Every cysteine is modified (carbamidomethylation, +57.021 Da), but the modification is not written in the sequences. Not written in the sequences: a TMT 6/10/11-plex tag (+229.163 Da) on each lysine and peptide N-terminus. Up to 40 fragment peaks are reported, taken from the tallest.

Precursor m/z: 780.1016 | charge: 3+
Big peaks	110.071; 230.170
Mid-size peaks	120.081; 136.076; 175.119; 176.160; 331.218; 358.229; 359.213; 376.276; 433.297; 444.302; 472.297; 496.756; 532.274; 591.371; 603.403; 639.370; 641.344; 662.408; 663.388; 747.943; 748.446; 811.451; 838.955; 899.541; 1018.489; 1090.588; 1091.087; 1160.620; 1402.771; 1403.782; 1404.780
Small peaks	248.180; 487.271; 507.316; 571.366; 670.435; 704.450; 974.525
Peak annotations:
y1 +K: 376.28
y2 +G: 433.30
y4 +TE: 663.39
y11++: 838.96
b1 +T: 331.22
b2 +I: 444.30
b3 +F: 591.37
b4 +A: 662.41
imm F: 120.08
imm Y: 136.08
intact tag: 230.17
Rank 1: TIFAYFSGSKDTEGK 0.99
Modifications: only the fixed ones
Formula: C99[13C]12H171N20[15N]3O31
Monoisotopic mass: 2337.2825 Da
Error: +0.2 ppm
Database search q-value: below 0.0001
Protein: Thioredoxin domain-containing protein 17 (Txndc17, Q9CQM5)
Neutral mass: 2337.283 Da
Residues whose order the peaks leave open: Y5-D11, T12-E13

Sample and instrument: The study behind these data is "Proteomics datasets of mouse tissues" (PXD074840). The material is from Mus musculus. Sample conditions: strain: C57BL/6N; sex: male and female mixed in TMT set. Protease for the digest: trypsin. The instrument in this experiment was Orbitrap Exploris 240; ions were fragmented by HCD.